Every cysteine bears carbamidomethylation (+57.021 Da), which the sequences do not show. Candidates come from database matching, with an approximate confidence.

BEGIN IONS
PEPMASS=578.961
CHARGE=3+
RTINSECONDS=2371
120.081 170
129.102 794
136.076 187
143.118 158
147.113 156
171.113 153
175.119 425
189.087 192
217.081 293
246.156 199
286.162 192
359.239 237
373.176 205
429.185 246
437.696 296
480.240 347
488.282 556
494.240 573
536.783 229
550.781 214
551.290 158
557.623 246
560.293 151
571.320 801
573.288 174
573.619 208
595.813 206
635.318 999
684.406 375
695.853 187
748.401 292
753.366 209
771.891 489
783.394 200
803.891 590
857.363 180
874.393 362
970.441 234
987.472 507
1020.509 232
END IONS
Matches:
- KTDREDELIM(+15.99)ELAR | secure, 99%
PTMs: oxidation on M10
Theoretical neutral mass: 1733.8618 Da
Intensity explained: 72%
Cleavages seen: 11 of 13
Species: Frankia alni
Measured neutral mass: 1733.861 Da
Order not shown by the fragments: R4-D6
Peak annotations:
175.12  y1
246.16  y2
359.24  y3
488.28  y4
635.32  y5
748.40  y6
695.85  y11^2
753.37  y12^2
803.89  y13^2
373.18  b6^2
874.39  b7
437.70  b7^2
987.47  b8
494.24  b8^2
550.78  b9^2
571.32  y5-CH4SO
684.41  y6-CH4SO
771.89  y13-CH4SO^2
857.36  b7-NH3
429.19  b7-NH3^2
970.44  b8-NH3
573.29  precursor-NH3^3
189.09  int. TD-CO
217.08  int. TD
573.62  precursor-NH3^3 isotope

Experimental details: organism=Frankia alni. Sample details: strain: ACN14a. Protease used: trypsin. What were the spectra measured on? Q Exactive HF.